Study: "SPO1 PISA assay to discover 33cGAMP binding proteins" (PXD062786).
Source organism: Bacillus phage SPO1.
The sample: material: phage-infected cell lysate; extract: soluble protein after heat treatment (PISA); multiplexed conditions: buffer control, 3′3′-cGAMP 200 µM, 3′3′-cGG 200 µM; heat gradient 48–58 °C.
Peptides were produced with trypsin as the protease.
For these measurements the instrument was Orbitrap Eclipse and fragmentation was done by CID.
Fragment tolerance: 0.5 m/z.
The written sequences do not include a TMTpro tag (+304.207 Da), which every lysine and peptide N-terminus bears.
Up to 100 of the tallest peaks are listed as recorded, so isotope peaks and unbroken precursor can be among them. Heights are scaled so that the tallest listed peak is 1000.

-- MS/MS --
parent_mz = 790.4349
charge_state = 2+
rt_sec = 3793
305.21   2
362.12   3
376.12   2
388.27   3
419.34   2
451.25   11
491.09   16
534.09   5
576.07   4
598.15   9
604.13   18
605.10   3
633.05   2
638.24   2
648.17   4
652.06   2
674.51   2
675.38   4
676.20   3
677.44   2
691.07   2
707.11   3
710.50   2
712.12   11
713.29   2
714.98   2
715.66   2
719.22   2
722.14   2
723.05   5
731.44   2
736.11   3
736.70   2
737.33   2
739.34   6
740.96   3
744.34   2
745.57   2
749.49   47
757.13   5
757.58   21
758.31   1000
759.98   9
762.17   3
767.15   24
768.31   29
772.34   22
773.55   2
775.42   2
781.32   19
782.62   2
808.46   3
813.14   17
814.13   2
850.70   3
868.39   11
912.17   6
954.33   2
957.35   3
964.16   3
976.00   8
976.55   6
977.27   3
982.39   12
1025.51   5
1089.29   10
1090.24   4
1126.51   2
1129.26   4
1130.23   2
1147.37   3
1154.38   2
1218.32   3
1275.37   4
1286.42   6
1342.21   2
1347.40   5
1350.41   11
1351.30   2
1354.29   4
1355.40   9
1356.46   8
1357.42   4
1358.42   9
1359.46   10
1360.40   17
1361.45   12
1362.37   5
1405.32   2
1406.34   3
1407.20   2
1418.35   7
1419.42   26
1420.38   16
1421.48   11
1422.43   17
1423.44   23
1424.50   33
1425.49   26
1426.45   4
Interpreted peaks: 767.15 [b4]
Candidate: GELYTNM[Oxidation]K (strong, 90%)
Mods: oxidation on M7
Formula: C57[13C]14H116N12[15N]4O21S
Theoretical neutral mass: 1578.8573 Da
Error: -1.3 ppm
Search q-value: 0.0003
Order not shown by the fragments: G1-Y4, T5-K8